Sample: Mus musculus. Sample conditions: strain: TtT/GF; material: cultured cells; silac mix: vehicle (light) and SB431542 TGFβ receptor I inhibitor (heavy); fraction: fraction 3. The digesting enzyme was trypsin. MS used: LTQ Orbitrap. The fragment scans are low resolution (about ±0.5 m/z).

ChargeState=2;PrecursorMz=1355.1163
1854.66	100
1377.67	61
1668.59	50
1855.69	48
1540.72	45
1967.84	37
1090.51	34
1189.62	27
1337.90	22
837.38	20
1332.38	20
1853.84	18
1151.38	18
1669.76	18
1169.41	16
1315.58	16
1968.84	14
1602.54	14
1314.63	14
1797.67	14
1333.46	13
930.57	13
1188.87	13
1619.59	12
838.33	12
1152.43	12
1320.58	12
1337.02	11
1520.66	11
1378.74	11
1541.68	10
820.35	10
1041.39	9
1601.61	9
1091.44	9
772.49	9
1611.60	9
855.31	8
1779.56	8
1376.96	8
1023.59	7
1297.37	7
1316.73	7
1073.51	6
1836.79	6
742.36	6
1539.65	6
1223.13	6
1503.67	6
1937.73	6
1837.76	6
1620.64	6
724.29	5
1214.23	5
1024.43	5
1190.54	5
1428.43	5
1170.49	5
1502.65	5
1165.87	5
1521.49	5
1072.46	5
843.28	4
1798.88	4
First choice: YTNLSYIGEGAYGMVC[+57.0215]SAYDNLNK[+6.0201] (99%)
Modifications: carbamidomethylation on C16 and a heavy SILAC label on K24; Elemental formula: C112[13C]6H175N29O40S2; Observed mass: 2708.218 Da; Order not fixed by the main ion series: Y1-T2, L4-Y6, Y19-K24
Marked peaks: b6-H2O = 724.29 | b6 = 742.36 | y6 = 772.49 | b7-H2O = 837.38 | y7 = 843.28 | b7 = 855.31 | y8 = 930.57 | b9-H2O = 1023.59 | b9 = 1041.39 | y9-H2O = 1072.46 | y9-NH3 = 1073.51 | y9 = 1090.51 | y9 13C = 1091.44 | b11-H2O = 1151.38 | y21 2+ = 1165.87 | b11 = 1169.41 | b11 13C = 1170.49 | y10 = 1189.62 | y10 13C = 1190.54 | y22 2+ = 1223.13 | b12-H2O = 1314.63 | b12-NH3 = 1315.58 | b12-NH3 13C = 1316.73 | y11 = 1320.58 | b12 = 1332.38 | b12 13C = 1333.46 | y12 = 1377.67 | y12 13C = 1378.74 | b14-H2O = 1502.65 | b14-NH3 = 1503.67 | b14 = 1520.66 | b14 13C = 1521.49 | y13 = 1540.72 | y13 13C = 1541.68 | b15-H2O = 1601.61 | b15-NH3 = 1602.54 | y14 = 1611.60 | b15 = 1619.59 | b15 13C = 1620.64 | y15 = 1668.59 | y15 13C = 1669.76 | b16 = 1779.56 | y16 = 1797.67 | y17-H2O = 1836.79 | y17 = 1854.66 | y17 13C = 1855.69 | b18 = 1937.73 | y18 = 1967.84 | y18 13C = 1968.84